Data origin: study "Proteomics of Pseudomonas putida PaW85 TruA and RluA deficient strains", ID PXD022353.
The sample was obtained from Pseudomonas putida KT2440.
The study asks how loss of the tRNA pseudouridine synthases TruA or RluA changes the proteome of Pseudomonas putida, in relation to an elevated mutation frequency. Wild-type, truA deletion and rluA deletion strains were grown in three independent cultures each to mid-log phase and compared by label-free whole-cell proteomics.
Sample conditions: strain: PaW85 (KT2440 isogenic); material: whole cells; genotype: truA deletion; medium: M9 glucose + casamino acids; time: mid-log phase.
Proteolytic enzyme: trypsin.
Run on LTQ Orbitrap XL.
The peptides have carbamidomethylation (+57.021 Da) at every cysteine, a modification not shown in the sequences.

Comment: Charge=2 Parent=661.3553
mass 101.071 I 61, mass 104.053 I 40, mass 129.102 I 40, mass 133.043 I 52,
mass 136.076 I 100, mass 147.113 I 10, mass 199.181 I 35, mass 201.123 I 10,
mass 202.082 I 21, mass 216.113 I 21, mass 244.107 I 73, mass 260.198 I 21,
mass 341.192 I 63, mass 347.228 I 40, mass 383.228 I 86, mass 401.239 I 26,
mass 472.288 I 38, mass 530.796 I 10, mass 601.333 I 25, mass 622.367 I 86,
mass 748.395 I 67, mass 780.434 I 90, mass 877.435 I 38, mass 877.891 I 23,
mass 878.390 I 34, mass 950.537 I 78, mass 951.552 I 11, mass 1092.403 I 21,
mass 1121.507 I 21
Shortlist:
- GWQGLSAPAIHGK (prob. 99%)
PTMs: none
Mass error: +1.6 ppm
Explained intensity: 43%
Protein match: glutaryl-CoA dehydrogenase (ETF) (gcdH, Q88RH2)
Residues: 199-211
Neutral mass: 1320.696 Da
Order not shown by the fragments: G1-W2, G4-L5, S6-A7, P8-I10, H11-G12
Fragment ions:
101.071 → imm(Q)
129.102 → y1-H2O
147.113 → y1
216.113 → a2
244.107 → b2
341.192 → y3
530.796 → y11-H2O++
622.367 → y6
780.434 → y8
950.537 → y10
Further peaks fit a co-eluting peptide: SNDEEFESPLR (2+), giving b2 202.082, y4 472.288, y5 601.333, y6 748.395, y7 877.435, y9 1121.507